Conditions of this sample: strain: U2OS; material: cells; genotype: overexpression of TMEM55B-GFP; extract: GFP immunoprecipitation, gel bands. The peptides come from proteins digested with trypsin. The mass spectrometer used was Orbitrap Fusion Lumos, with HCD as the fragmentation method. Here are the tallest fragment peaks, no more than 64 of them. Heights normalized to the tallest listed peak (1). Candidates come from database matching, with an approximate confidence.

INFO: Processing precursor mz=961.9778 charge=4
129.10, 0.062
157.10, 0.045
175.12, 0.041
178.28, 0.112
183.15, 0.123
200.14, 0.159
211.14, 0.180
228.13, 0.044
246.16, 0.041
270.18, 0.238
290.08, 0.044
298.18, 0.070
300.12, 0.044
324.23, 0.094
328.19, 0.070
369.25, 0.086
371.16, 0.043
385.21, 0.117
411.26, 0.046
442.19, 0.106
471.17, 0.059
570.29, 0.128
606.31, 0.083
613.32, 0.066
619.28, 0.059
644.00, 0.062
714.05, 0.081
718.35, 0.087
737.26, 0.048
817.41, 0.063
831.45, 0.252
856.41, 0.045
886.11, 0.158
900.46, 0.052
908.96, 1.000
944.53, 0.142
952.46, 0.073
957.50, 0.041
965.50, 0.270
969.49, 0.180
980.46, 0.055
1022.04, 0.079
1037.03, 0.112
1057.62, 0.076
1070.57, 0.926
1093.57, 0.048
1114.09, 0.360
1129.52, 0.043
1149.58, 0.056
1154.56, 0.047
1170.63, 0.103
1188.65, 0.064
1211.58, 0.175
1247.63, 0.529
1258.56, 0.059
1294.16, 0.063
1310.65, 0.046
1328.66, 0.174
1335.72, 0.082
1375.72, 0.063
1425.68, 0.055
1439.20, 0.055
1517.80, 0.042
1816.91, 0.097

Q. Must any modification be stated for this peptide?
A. Yes, the peptide is modified: carbamidomethylation on C10, carbamidomethylation on C13 and carbamidomethylation on C33.

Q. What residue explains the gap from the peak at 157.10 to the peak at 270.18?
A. Taking the difference yields 113.08, in agreement with leucine or isoleucine (L/I), residue mass 113.08.

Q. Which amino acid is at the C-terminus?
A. R = arginine.

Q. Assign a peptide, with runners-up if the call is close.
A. GVLVDEENIC(+57.02)ESC(+57.02)LSPILPSDAAKPFSVVVFHC(+57.02)R
Est. probability: 99%

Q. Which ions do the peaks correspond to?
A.
a_2	129.10
b_2	157.10
y_1	175.12
internal-PI-CO	183.15
internal-AK	200.14
internal-PI	211.14
internal-NI	228.13
b_3	270.18
internal-C(+57.02)E	290.08
internal-LSP	298.18
internal-PSD	300.12
internal-PIL	324.23
internal-LVD	328.19
b_4	369.25
internal-PSDA	371.16
internal-LSPI	411.26
internal-PSDAA	442.19
internal-PSDAAK	570.29
y_16(3+)	606.31
b_6	613.32
y_4	619.28
y_17(3+)	644.00
y_19(3+)	714.05
y_5	718.35
y_6	817.41
b_8	856.41
y_16(2+)	908.96
b_9-NH3	952.46
y_17(2+)	965.50
b_9	969.49
y_18(2+)	1022.04
y_19(2+)	1070.57
y_20(2+)	1114.09
b_10	1129.52
y_21(2+)	1170.63
y_10	1247.63
b_11	1258.56
y_23(2+)	1294.16
y_11	1375.72
y_13	1517.80
y_16	1816.91

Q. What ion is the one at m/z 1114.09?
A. m/z 1114.09 represents y_20(2+), namely the last 20 residues (SPILPSDAAKPFSVVVFHCR), charge 2+.

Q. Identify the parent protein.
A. Vacuolar protein sorting-associated protein 41 homolog (VPS41, P49754), residues 782 to 815.